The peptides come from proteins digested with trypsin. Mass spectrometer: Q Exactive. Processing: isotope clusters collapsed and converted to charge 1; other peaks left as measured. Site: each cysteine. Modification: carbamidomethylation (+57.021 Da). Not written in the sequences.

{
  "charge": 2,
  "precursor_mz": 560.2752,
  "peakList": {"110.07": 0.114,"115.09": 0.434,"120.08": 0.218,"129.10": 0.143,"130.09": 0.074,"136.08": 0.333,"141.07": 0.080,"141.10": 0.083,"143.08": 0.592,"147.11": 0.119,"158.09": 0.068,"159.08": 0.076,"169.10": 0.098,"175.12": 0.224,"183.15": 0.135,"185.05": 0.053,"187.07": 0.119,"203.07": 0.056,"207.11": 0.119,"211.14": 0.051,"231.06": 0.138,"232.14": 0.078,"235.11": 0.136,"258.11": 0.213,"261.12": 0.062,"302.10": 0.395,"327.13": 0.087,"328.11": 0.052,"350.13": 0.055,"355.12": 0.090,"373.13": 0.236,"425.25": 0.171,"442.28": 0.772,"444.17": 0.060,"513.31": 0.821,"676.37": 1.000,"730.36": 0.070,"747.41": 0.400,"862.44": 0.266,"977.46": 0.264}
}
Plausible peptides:
  AADDAYAPLGR (prob. 0.99)
Mods: none | Elemental formula: C48H74N14O17 | Error: +0.2 ppm | Bond coverage: 8 of 10 | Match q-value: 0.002 | Observed mass: 1118.536 Da
Explained peaks: a2 = 115.09, imm Y = 136.08, AP-CO internal = 141.10, b2 = 143.08, y1-NH3 = 158.09, AD-CO internal = 159.08, AP internal = 169.10, y1 = 175.12, PL-CO internal = 183.15, AD internal = 187.07, DD-CO internal = 203.07, AY-CO internal = 207.11, PL internal = 211.14, DD internal = 231.06, y2 = 232.14, AY internal = 235.11, b3 = 258.11, ADD internal = 302.10, DAY internal = 350.13, b4-H2O = 355.12, b4 = 373.13, y4-NH3 = 425.25, y4 = 442.28, b5 = 444.17, y5 = 513.31, y6 = 676.37, y7 = 747.41, y8 = 862.44, y9 = 977.46